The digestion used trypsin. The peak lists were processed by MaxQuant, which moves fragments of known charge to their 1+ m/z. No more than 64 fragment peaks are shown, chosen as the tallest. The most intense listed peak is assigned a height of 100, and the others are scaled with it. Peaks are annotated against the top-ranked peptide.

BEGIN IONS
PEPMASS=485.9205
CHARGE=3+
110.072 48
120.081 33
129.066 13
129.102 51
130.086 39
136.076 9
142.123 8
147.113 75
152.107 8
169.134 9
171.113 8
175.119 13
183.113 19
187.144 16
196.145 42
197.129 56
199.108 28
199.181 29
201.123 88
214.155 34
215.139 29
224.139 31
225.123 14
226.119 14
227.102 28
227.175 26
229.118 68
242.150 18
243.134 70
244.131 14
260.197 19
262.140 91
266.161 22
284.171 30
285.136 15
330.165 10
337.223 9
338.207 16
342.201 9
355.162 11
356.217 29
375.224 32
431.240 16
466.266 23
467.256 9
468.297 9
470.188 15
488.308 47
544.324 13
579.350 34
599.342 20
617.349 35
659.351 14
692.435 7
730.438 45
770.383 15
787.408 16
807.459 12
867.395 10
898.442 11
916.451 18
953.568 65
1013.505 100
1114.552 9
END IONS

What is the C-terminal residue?
Lysine (K).

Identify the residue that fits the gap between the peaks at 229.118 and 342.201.
For a gap of 113.083, the match is leucine or isoleucine (L/I), with residue mass 113.084.

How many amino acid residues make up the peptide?
It contains 12 residues.

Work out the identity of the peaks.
{"110.07": "imm. H", "120.08": "imm. F", "129.10": "y1-H2O", "130.09": "y1-NH3", "147.11": "y1", "201.12": "a2", "229.12": "b2", "266.16": "y2-H2O", "284.17": "y2", "330.17": "internal DLT", "342.20": "b3", "355.16": "internal PEQ", "431.24": "y3", "470.19": "internal PEQD", "544.32": "y4", "659.35": "y5", "770.38": "y6-NH3", "787.41": "y6", "898.44": "y7-H2O", "916.45": "y7", "1013.51": "y8", "1114.55": "y9"}

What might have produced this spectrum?
IDLTPEQDLFHK
Confidence: very high
Other contenders: n/a

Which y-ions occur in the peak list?
y1, y2, y3, y4, y5, y6, y7, y8 and y9.